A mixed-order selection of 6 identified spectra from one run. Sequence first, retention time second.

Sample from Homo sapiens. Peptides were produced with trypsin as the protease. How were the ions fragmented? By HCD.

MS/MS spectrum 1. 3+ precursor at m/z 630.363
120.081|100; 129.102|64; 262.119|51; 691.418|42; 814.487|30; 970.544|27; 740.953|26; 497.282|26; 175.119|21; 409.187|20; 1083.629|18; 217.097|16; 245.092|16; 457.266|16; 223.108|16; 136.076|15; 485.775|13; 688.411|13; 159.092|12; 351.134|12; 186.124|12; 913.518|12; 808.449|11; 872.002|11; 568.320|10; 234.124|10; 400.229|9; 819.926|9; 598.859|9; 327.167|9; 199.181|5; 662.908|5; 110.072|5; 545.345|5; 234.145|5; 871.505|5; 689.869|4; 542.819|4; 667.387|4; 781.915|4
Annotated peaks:
* 120.08 = imm F
* 175.12 = y(1)
* 186.12 = int(GK)
* 234.12 = a(2)
* 245.09 = b(2)-NH3
* 262.12 = b(2)
* 400.23 = y(7)-NH3^2
* 409.19 = b(3)
* 457.27 = y(8)^2
* 485.78 = y(9)^2
* 598.86 = y(11)^2
* 662.91 = y(12)^2
* 688.41 = y(6)
* 691.42 = y(13)^2
* 740.95 = y(14)^2
* 814.49 = y(15)^2
* 871.51 = y(16)^2
* 913.52 = y(8)
* 970.54 = y(9)
* 1083.63 = y(10)
What it could be:
#1 FNFVGKILGPQGNTIKR	firm, 99%
Recorded at 85.9 min

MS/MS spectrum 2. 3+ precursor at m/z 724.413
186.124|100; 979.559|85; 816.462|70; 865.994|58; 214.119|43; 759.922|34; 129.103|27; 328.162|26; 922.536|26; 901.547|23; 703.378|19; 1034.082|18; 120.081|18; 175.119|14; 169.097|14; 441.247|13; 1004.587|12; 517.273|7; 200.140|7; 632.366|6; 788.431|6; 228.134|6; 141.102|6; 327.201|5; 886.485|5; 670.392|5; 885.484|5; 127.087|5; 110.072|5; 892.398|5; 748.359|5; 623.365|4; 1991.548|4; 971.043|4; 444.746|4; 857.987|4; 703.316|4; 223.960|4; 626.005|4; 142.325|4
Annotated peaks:
* 175.12 = y(1)
* 186.12 = a(2)
* 200.14 = int(NL-CO)
* 214.12 = b(2)
* 228.13 = int(NL)
* 327.20 = int(VNL)
* 328.16 = b(3)
* 441.25 = b(4)
* 623.37 = y(11)^2
* 703.38 = y(12)^2
* 759.92 = y(13)^2
* 816.46 = y(14)^2
* 865.99 = y(15)^2
* 901.55 = y(8)
* 922.54 = y(16)^2
* 971.04 = y(17)-NH3^2
* 979.56 = y(17)^2
What it could be:
#1 NVNLVLLC[+57.0215]SEKPSKTLLSR	firm, 99%
Recorded at 96.2 min

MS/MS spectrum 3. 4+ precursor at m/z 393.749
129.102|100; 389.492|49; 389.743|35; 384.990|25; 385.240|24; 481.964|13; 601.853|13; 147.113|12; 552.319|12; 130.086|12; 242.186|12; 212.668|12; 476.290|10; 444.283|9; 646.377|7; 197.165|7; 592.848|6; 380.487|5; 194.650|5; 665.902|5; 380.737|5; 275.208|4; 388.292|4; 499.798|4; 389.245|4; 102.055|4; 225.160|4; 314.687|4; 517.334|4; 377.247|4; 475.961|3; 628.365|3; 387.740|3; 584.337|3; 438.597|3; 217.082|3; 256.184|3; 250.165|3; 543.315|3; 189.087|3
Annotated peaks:
* 102.06 = imm E
* 129.10 = y(1)-H2O
* 130.09 = y(1)-NH3
* 147.11 = y(1)
* 189.09 = int(SE-CO)
* 194.65 = y(3)^2
* 217.08 = int(SE)
* 225.16 = b(2)-NH3
* 242.19 = b(2)
* 250.17 = y(4)-H2O^2
* 275.21 = y(2)
* 314.69 = y(5)-H2O^2
* 387.74 = y(6)^2
* 388.29 = y(3)
* 389.25 = p-H2O^4
* 389.49 = p-NH3^4
* 389.74 = p-NH3^4 13C
* 444.28 = y(7)^2
* 475.96 = b(12)^3
* 481.96 = y(12)^3
* 499.80 = y(8)-H2O^2
* 517.33 = y(4)
* 543.32 = y(9)-H2O^2
* 552.32 = y(9)^2
* 584.34 = b(10)-NH3^2
* 592.85 = b(10)^2
* 601.85 = y(10)^2
* 628.37 = y(5)-H2O
* 646.38 = y(5)
* 665.90 = y(11)^2
What it could be:
#1 KLKVSELKEELKK	firm, 99%
Recorded at 26.7 min

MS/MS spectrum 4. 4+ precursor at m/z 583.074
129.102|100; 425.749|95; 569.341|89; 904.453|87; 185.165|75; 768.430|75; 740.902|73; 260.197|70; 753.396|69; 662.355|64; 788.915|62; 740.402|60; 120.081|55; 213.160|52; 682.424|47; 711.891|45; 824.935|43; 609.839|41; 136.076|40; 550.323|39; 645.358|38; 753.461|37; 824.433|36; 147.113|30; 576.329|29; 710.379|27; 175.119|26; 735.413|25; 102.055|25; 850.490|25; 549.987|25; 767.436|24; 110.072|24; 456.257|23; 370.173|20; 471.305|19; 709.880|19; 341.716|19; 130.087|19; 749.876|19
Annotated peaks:
* 102.06 = imm E
* 175.12 = y(1)
* 341.72 = b(6)^2
* 425.75 = y(8)^2
* 456.26 = b(4)
* 471.31 = y(4)
* 569.34 = b(5)
* 609.84 = y(11)^2
* 645.36 = y(12)^2
* 682.42 = b(6)
* 709.88 = y(13)^2
* 710.38 = y(13)^2 13C
* 740.40 = b(14)^2
* 740.90 = b(14)^2 13C
* 753.40 = y(14)^2
* 753.46 = b(7)
* 824.43 = y(16)^2
* 824.94 = y(16)^2 13C
* 850.49 = y(8)
What it could be:
#1 RGLELLAASEAPRDPPGQAKPR	firm, 99%
Recorded at 51.8 min

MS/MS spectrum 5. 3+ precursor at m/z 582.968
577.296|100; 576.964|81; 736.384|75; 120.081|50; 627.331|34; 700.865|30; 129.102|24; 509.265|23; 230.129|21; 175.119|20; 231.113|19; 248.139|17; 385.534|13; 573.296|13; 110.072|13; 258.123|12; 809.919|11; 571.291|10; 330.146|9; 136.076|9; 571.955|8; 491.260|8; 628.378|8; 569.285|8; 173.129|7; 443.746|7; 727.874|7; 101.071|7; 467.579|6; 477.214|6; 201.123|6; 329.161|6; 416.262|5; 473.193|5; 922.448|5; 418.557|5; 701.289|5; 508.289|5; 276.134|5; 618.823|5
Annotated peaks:
* 101.07 = a(1)
* 110.07 = imm H
* 120.08 = imm F
* 175.12 = y(1)
* 248.14 = a(2)
* 258.12 = b(2)-H2O
* 276.13 = b(2)
* 329.16 = b(3)-H2O
* 330.15 = b(3)-NH3
* 416.26 = y(4)
* 443.75 = y(8)^2
* 467.58 = y(12)^3
* 477.21 = b(4)-NH3
* 491.26 = y(13)^3
* 569.29 = y(10)-NH3^2
* 576.96 = p-H2O^3
* 577.30 = p-NH3^3
* 618.82 = y(11)-NH3^2
* 627.33 = y(11)^2
* 700.87 = y(12)^2
* 727.87 = y(13)-NH3^2
* 736.38 = y(13)^2
* 809.92 = y(14)^2
What it could be:
#1 QFAFVHMRENAGALR	firm, 99%
Recorded at 64.5 min

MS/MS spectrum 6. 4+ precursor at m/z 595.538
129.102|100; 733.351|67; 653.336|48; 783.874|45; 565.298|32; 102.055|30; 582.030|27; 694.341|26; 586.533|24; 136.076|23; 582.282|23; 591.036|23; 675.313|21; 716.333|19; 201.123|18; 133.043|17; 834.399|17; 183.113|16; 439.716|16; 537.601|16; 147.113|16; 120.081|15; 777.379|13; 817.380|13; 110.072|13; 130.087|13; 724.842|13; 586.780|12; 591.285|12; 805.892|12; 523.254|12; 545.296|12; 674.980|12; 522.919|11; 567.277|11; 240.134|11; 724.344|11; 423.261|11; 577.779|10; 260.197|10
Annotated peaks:
* 102.06 = a(1)
* 110.07 = imm H
* 129.10 = y(1)-H2O
* 130.09 = y(1)-NH3
* 133.04 = imm C(cam)
* 136.08 = imm Y
* 147.11 = y(1)
* 201.12 = a(2)
* 260.20 = y(2)
* 423.26 = y(3)
* 522.92 = y(12)^3
* 523.25 = y(12)^3 13C
* 545.30 = y(8)^2
* 565.30 = b(5)-H2O
* 591.04 = p-H2O^4
* 591.29 = p-NH3^4
* 653.34 = y(10)^2
* 674.98 = y(16)^3
* 675.31 = y(16)^3 13C
* 694.34 = b(6)-H2O
* 724.34 = y(11)-H2O^2
* 724.84 = y(11)-NH3^2
* 733.35 = y(11)^2
* 783.87 = y(12)^2
* 834.40 = y(13)^2
What it could be:
#1 EVKPEETTC[+57.0215]SEHC[+57.0215]LQKYLK	firm, 99%
Recorded at 43.2 min